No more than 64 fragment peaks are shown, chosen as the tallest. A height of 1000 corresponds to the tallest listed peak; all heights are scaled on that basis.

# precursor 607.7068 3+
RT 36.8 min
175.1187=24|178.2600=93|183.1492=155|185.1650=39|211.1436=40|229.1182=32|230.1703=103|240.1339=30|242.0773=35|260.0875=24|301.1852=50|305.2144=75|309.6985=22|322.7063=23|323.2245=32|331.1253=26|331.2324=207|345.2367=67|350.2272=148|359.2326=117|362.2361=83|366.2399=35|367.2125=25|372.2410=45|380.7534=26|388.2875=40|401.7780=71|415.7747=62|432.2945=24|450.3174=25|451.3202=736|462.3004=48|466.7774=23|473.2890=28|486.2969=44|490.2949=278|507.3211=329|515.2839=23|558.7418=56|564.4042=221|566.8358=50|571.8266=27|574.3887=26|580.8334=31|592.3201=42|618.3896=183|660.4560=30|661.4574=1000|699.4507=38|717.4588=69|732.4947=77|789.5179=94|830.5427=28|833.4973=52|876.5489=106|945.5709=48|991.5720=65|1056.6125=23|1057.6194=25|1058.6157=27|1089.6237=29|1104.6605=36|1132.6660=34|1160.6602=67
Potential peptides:
  GQK[TMTpro]VLDSGAPIK[TMTpro] (confidence 99%)
Calculated monoisotopic mass: 1820.1017 Da
Error: -1.7 ppm
Share of listed intensity explained: 68%
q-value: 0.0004
Source protein: ATP synthase F(1) complex catalytic subunit beta, mitochondrial (Atp5f1b, P56480)
Location: 122-133
Precursor neutral mass: 1820.099 Da
Stretches of unproven order: G1-K3
Assigned peaks: PI-CO internal at 183.1492, PI internal at 211.1436, LD internal at 229.1182, DSG-H2O internal at 242.0773, DSG internal at 260.0875, b3-NH3++ at 301.1852, whole tag at 305.2144, b3++ at 309.6985, DSGA internal at 331.1253, y3++ at 331.2324, b4-H2O++ at 350.2272, b4++ at 359.2326, b5++ at 415.7747, y1 at 451.3202, b6++ at 473.2890, y2 at 564.4042, b9-H2O++ at 571.8266, b9++ at 580.8334, b3 at 618.3896, y3 at 661.4574, b4-H2O at 699.4507, b4 at 717.4588, y4 at 732.4947, y5 at 789.5179, b5 at 830.5427, y6 at 876.5489, b6 at 945.5709, y7 at 991.5720, b8 at 1089.6237, y8 at 1104.6605, a9 at 1132.6660, b9 at 1160.6602

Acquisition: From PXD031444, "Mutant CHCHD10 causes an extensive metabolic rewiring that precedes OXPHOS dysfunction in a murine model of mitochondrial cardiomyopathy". Species of origin: Mus musculus. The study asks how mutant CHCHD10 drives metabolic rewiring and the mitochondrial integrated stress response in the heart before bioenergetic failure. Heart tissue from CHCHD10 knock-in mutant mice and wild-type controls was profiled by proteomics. Sample details: material: heart. Cleavage enzyme: trypsin. Spectra from Orbitrap Fusion Lumos, fragmentation method HCD.